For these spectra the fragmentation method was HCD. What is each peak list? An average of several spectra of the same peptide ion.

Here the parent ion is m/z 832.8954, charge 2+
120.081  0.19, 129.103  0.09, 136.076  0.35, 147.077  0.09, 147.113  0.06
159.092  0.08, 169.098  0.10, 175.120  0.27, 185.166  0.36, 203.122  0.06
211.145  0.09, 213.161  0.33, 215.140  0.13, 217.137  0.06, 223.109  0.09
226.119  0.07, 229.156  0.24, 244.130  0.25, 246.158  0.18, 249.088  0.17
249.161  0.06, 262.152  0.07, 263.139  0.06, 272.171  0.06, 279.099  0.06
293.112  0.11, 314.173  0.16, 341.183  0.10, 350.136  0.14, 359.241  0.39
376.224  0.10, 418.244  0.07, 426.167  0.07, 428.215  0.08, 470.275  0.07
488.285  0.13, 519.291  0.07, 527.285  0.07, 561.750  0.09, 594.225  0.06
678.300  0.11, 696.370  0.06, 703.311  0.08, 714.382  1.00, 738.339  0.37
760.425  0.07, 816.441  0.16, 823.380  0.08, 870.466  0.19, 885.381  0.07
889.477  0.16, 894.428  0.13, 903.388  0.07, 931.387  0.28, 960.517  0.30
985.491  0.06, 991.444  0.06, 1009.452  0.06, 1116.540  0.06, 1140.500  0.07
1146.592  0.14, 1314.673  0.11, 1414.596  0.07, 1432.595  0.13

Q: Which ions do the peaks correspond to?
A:
ion	m/z
y1 +R	175.12
y2 +A	246.16
y3 +L	359.24
y4 +E	488.29
y6 +PE	714.38
y8 +GV	870.47
y9 +D	985.49
y10 +M	1116.54
b2 +VL	213.16
b3 +Y	376.22
y4-H2O	470.28
y6-H2O	696.37
a2	185.17
int ELA	314.17
immonium Y	136.08

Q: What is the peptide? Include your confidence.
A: {"VLYE[Carboxy]MDGVPEELAR": "99%"}